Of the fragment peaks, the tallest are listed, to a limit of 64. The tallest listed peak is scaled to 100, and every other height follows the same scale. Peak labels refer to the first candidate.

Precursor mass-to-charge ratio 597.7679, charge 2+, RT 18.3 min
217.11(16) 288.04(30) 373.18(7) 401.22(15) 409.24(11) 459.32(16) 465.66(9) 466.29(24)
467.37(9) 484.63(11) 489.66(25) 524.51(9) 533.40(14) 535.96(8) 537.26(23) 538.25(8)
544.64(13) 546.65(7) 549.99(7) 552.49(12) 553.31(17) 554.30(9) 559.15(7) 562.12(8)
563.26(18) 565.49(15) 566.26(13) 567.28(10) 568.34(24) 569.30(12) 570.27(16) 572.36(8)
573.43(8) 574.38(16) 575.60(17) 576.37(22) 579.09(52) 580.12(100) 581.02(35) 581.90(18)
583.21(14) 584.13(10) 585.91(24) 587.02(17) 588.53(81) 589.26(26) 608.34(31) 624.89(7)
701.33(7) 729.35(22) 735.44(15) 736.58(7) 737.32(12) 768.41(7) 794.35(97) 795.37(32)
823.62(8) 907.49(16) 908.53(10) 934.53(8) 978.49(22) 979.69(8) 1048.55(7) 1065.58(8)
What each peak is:
ion	m/z
y3	409.24
y4	466.29
y5	537.26
y6	608.34
y7	737.32
y8	794.35
y9	907.49
y10	978.49
b2	217.11
b3	288.04
b4	401.22
b8	729.35
b11	1048.55
b9-H2O	768.41
a4	373.18
a8	701.33
p-H2O++	588.53
y4 isotope	467.37
y5 isotope	538.25
y8 isotope	795.37
y9 isotope	908.53
Sequence: SEALGEAAGDM(ox)K
Match probability: 0.99
Modified residues: oxidation on M11
Molecular formula: C47H79N13O21S
Calculated monoisotopic mass: 1193.5234 Da
Matched intensity: 41%
Cleavages seen: 9 of 11
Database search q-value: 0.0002
Protein: Citrate synthase (citZ, D4GS06)
Residues: 282-293
Order not fixed by the main ion series: S1-E2, D10-M11

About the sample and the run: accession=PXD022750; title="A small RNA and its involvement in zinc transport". Biological source: Haloferax volcanii. Experimental condition: strain: H66; genotype: wild type; material: cells; extract: cytosolic fraction; medium: Hv-Ca medium with uracil; time: exponential phase (OD650 0.6-0.74). Protease used: trypsin. MS/MS on LTQ Orbitrap Velos, fragmentation by CID. Low-resolution MS/MS; allow 0.5 m/z on fragment masses.